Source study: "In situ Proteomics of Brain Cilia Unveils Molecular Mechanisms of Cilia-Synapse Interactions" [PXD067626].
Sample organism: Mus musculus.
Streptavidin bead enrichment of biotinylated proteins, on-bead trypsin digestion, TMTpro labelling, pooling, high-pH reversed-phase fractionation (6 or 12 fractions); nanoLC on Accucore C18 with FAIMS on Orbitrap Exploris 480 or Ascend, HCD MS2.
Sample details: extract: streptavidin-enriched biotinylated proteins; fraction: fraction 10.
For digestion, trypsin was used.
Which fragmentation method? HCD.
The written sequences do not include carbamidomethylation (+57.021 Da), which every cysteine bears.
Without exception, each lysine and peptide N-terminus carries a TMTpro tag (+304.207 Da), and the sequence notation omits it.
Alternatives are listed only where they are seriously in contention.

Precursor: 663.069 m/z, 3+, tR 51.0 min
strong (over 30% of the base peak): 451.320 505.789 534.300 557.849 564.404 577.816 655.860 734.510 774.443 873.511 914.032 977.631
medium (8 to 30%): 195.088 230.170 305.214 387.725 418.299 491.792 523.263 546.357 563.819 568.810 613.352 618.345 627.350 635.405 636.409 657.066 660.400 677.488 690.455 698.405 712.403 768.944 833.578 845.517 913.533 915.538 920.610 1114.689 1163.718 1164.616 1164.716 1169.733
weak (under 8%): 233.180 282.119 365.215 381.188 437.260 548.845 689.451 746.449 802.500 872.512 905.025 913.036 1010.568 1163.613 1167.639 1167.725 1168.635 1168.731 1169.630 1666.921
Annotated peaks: 451.320 -> y1+, 564.404 -> y2+, 677.488 -> y3+, 734.510 -> y4+, 833.578 -> y5+, 920.610 -> y6+, 977.631 -> y7+, 1114.689 -> y8+, 557.849 -> y8++, 418.299 -> b1+, 546.357 -> b2+, 660.400 -> b3+, 774.443 -> b4+, 873.511 -> b5+, 1010.568 -> b6+, 505.789 -> b6++, 534.300 -> b7++, 577.816 -> b8++, 627.350 -> b9++, 655.860 -> b10++, 712.403 -> b11++, 768.944 -> b12++, 548.845 -> y8-H2O++, 568.810 -> b8-H2O++, 618.345 -> b9-H2O++, 746.449 -> a4+, 845.517 -> a5+, 657.066 -> precursor-H2O+++, 195.088 -> HG internal, 282.119 -> HGS internal, 381.188 -> VHGS internal, 305.214 -> intact tag
Likeliest peptide: LQNNVHGSVGIIK
Conf.: 0.99
Modified residues: only the fixed ones; Elemental formula: C76[13C]14H153N21[15N]4O24; Bond coverage: 12 of 12; Source protein: Neurobeachin (Nbea, Q9EPN1); Position in protein: 1097-1109; Species: Mus musculus; Measured neutral mass: 1986.185 Da